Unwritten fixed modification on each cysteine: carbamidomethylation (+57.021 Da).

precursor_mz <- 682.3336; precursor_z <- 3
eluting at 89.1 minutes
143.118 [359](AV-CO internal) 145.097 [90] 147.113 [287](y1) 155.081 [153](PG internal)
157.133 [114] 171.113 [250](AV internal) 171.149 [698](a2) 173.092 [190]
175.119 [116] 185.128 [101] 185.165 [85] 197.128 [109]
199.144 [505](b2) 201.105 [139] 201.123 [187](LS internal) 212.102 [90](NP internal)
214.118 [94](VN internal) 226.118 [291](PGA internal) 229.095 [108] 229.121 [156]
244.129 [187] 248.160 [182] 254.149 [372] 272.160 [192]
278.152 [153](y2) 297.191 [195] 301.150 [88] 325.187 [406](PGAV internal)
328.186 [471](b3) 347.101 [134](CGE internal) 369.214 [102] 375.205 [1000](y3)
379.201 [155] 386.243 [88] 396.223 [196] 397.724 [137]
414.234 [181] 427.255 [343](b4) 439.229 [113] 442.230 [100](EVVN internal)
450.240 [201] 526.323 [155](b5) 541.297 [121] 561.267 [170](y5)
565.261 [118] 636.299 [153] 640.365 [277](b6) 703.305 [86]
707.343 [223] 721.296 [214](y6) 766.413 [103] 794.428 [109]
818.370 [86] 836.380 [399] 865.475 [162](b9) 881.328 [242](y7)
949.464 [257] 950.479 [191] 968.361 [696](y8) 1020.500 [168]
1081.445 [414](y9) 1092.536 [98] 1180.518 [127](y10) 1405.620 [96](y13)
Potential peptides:
1. VVEVVNPGAVLSCCGEPMK, very high, 99%
Modified residues: only the fixed ones
Formula: C86H145N23O28S3
Calculated mass: 2043.9792 Da
Precursor error: -0.1 ppm
Matched intensity: 59%
Observed mass: 2043.979 Da
Cleavage: one end was not made by the enzyme

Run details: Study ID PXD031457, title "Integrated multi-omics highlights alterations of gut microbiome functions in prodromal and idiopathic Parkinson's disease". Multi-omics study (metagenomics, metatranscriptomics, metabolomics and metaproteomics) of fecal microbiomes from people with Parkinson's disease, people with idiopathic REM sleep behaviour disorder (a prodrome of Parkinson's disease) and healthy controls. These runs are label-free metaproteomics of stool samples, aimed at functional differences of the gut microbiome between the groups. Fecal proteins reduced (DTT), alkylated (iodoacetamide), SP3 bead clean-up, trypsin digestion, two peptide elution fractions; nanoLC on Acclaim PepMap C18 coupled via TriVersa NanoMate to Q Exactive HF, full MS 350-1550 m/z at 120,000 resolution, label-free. Sample details: organism: human gut metagenome; material: feces. Cleavage enzyme: trypsin. Spectrometer: Q Exactive HF.